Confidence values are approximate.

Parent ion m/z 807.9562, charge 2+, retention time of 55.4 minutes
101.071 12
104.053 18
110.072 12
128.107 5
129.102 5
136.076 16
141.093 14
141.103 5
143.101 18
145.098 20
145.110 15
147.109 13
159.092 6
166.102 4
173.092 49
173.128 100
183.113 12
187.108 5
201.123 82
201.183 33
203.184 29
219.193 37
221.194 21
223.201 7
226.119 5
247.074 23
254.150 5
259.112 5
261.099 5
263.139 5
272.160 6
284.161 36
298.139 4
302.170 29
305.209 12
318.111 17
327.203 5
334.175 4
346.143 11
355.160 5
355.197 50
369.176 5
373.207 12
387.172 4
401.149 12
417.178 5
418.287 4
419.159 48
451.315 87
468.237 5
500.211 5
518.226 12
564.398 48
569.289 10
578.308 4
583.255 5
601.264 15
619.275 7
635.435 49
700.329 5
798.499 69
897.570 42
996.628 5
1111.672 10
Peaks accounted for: y1 = 451.315; y2 = 564.398; y3 = 635.435; y4 = 798.499; y5 = 897.570; y6 = 996.628; y7 = 1111.672; b2 = 201.123; b3 = 302.170; b4 = 373.207; b6 = 619.275; b2-H2O = 183.113; b3-H2O = 284.161; b4-H2O = 355.197; b6-H2O = 601.264; b7-H2O = 700.329; a2 = 173.128; int(TA-CO) = 145.098; int(TA) = 173.092; int(MD) = 247.074; int(VTA-H2O) = 254.150; int(VY) = 263.139; int(VTA) = 272.160; int(AMD) = 318.111; int(VYA) = 334.175; int(MDV) = 346.143; int(AMDV) = 417.178; int(TAMD) = 419.159; immonium M = 104.053; immonium Y = 136.076; tag ion = 305.209
Matches: {"TVTAMDVVYALK[iTRAQ8plex]": "99%"}
PTMs: an iTRAQ 8-plex tag on K12; Molecular formula: C66[13C]7H123N16[15N]O21S; Monoisotopic mass: 1613.9005 Da; Precursor error: -1.7 ppm; Matched intensity: 73%; Backbone bonds with an ion: 10 of 11; Observed mass: 1613.898 Da

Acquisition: Protease for the digest: trypsin. Spectra were acquired on Q Exactive.